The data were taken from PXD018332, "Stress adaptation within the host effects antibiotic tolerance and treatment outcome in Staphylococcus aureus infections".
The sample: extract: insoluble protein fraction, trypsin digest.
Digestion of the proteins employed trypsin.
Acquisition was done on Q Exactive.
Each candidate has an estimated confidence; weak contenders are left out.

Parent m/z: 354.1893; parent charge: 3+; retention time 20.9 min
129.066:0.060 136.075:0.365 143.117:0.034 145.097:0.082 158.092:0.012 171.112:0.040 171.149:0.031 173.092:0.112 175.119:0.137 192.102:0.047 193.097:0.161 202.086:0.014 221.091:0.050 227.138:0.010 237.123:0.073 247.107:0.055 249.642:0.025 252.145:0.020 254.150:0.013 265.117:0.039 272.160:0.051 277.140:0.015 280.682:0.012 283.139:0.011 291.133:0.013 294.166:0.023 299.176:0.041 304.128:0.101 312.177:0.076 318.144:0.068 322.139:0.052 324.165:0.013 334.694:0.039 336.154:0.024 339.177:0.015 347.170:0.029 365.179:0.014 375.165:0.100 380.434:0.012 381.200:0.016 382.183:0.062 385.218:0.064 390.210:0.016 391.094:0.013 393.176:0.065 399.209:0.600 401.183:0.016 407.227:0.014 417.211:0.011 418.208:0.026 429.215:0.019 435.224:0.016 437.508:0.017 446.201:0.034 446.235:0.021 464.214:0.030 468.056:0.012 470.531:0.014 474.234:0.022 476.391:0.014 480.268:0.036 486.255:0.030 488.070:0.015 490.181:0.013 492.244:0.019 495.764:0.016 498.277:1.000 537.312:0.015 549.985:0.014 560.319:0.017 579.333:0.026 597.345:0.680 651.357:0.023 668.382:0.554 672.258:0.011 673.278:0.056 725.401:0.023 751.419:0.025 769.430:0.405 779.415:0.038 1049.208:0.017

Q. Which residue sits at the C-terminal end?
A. Arginine, written R.

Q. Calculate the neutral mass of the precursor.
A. The neutral mass is 1059.546 Da, from (m/z − 1.00728) × 3.

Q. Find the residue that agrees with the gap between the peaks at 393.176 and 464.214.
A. The gap amounts to 71.038; the matching residue is alanine (A) at residue mass 71.037.

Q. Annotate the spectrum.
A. 498.28: y4 | 597.35: y5 | 399.21: y3 | 668.38: y6 | 769.43: y7 | 136.08: immonium Y | 193.10: int GY-CO | 175.12: y1 | 173.09: int TA | 304.13: int GYT-H2O | 375.17: b4-H2O | 145.10: int TA-CO | 312.18: y2 | 237.12: int YT-CO | 318.14: int YTA-H2O | 393.18: b4 | 385.22: y7(2+) | 382.18: y3-NH3 | 129.07: b2 | 247.11: int YT-H2O | 322.14: int GYT | 272.16: int TAV | 221.09: int GY | 299.18: y5(2+) | 171.11: int AV | 334.69: y6(2+) | 265.12: int YT | 480.27: y4-H2O | 446.20: b5-H2O | 143.12: int AV-CO | 464.21: b5 | 486.26: y9-H2O(2+) | 579.33: y5-H2O | 751.42: y7-H2O | 249.64: y4(2+) | 336.15: int YTA | 651.36: y6-NH3 | 294.17: y2-H2O | 435.22: int YTAV | 381.20: y3-H2O | 365.18: a4 | 324.17: int VSH | 254.15: int TAV-H2O | 158.09: y1-NH3

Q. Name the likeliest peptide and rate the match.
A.
#1 AGYTAVVSHR, near certain, 99%

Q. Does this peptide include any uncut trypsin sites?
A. The peptide contains none.

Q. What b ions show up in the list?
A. b2, b4 and b5.

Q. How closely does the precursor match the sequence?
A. Calculation gives m/z 354.1893, hence an error of -0.1 ppm.